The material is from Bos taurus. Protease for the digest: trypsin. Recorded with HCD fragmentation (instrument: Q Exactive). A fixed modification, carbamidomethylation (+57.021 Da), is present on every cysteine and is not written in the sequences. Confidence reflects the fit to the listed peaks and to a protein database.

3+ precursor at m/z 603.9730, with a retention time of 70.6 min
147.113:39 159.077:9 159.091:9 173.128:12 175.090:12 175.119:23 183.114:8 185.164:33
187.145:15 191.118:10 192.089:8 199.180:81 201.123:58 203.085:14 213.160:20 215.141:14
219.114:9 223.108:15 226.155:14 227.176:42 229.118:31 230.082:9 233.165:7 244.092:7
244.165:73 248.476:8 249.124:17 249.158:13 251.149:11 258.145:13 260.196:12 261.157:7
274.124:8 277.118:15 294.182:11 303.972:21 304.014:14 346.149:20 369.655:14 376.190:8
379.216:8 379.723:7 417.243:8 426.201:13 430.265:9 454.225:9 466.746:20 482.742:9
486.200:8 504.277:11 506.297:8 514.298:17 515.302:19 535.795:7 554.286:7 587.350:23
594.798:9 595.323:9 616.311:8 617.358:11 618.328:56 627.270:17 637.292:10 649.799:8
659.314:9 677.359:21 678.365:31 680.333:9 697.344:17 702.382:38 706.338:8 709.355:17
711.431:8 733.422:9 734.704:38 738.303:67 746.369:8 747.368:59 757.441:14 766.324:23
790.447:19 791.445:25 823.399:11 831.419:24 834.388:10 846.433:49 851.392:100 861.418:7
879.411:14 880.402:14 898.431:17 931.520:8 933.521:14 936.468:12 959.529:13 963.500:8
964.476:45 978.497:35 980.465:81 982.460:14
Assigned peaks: 147.113 is y1; 244.165 is y2; 430.265 is y4; 618.328 is y6; 747.368 is y7; 846.433 is y8; 959.529 is y9; 251.149 is b2; 738.303 is b6; 369.655 is b6²⁺; 851.392 is b7; 426.201 is b7²⁺; 964.476 is b8; 482.742 is b8²⁺; 226.155 is y2-H2O; 616.311 is b11-H2O²⁺; 823.399 is b15-H2O²⁺
Top hit: LHDEDQLLVEGMSVPK
Certainty: high, 99%
Lower-ranked matches: -
PTMs: none
Chemical formula: C78H128N20O27S
Bonds covered: 9 of 15
Species: Bos taurus
Precursor neutral mass: 1808.897 Da
Order taken from the database: L1-H2, D3-Q6, G11-M12, S13-V14
Probable second peptide in the scan: ASSGLLYPLER, charge 2, m/z 603.33; its peaks: 159.077 is b2; 175.119 is y1; 417.243 is y3; 514.298 is y4; 677.359 is y5; 790.447 is y6